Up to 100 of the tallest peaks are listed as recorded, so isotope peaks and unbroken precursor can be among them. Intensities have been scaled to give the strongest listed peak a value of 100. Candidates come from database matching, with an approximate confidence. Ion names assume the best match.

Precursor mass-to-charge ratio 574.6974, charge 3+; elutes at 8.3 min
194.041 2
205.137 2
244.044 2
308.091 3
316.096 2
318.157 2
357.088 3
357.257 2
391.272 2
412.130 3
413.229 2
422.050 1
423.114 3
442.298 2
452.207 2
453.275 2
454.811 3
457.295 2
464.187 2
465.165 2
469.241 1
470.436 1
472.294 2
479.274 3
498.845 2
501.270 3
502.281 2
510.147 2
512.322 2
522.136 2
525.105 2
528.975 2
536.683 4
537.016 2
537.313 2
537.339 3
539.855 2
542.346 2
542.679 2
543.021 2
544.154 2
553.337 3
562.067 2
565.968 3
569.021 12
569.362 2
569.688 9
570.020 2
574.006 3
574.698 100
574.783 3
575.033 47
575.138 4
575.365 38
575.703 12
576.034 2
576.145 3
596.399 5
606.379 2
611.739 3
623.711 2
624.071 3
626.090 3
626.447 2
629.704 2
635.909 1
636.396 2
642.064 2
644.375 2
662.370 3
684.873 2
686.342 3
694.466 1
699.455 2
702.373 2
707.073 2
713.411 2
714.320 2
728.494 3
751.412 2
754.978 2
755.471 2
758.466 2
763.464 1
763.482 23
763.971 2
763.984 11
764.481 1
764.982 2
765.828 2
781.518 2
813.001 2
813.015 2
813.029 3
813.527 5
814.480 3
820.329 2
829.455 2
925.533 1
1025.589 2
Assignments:
453.275: b5
454.811: b9++
512.322: internal-ILER
539.855: b11++
542.346: y15+++
542.679: y15+++ isotope
569.021: precursor-NH3+++
574.698: precursor+++
575.033: precursor+++ isotope
575.365: precursor+++ 2nd isotope
575.703: precursor+++ 3rd isotope
596.399: b12++
644.375: y5
699.455: y12++
754.978: y14-NH3++
763.482: y14++
763.984: y14++ isotope
764.481: y14++ 2nd isotope
764.982: y14++ 3rd isotope
813.015: y15++
814.480: y7
925.533: y8-NH3
Best match: PVAGKKAKKGILERLN [99%]
Formula: C77H140N24O20
Backbone bonds with an ion: 7 of 15
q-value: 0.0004
Observed mass: 1721.070 Da
Residues the ladder does not order: A3-G4, K6-K9, G10-I11, E13-N16

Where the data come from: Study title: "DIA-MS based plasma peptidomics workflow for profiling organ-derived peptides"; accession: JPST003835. The sample was sourced from Mus musculus. Sample details: material: liver; extract: endogenous peptide extract. The samples were not digested with a protease. Analysis was carried out on timsTOF HT.